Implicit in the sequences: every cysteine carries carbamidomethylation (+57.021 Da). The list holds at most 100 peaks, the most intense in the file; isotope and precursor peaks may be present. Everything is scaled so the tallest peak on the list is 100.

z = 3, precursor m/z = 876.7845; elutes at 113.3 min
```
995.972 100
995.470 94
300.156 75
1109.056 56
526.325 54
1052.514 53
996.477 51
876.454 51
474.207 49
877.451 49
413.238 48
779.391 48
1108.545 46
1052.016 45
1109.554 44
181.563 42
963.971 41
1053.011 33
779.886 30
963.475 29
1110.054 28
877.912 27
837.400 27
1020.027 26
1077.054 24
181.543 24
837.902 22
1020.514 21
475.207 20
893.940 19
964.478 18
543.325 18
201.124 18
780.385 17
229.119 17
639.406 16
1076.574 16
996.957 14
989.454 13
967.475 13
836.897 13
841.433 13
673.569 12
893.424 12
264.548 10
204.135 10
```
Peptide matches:
* DLAILLGM(ox)LDPVEKDANNM(ox)PVTAR [fairly high]
Modifications: oxidation on M8 and oxidation on M19
Theoretical neutral mass: 2627.3299 Da
Source protein: Peroxiredoxin-6 (Prdx6, Q6A0D0)
Taxon: Mus musculus
Residues whose order the peaks leave open: D1-L2, G7-L9, P11-M19, P20-R24
Fragment ions: 201.124 = a2; 229.119 = b2; 300.156 = b3; 413.238 = b4; 526.325 = b5; 543.325 = y5; 639.406 = b6; 779.391 = y14²⁺; 779.886 = y14²⁺ iso1; 780.385 = y14²⁺ iso2; 836.897 = y15²⁺; 963.475 = y18-CH4SO²⁺; 963.971 = y18-CH4SO²⁺ iso1; 964.478 = y18-CH4SO²⁺ iso2; 995.470 = y18²⁺; 995.972 = y18²⁺ iso1; 996.477 = y18²⁺ iso2; 1052.016 = y19²⁺; 1052.514 = y19²⁺ iso1; 1053.011 = y19²⁺ iso2; 1108.545 = y20²⁺; 1109.056 = y20²⁺ iso1; 1109.554 = y20²⁺ iso2; 1110.054 = y20²⁺ iso3

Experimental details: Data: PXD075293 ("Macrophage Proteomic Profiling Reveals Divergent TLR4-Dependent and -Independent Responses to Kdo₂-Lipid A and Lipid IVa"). Origin (species): Mus musculus. Sample details: strain: immortalized bone-marrow-derived macrophages (iBMDM); material: cells; genotype: wild type; treatment: Pam3CSK4 priming then transfected Kdo2-lipid A (double stimulation); time: 6 h priming then 24 h transfection. Proteins were cut into peptides with trypsin. The measurements used LTQ Orbitrap Elite as the mass spectrometer and HCD for fragmentation.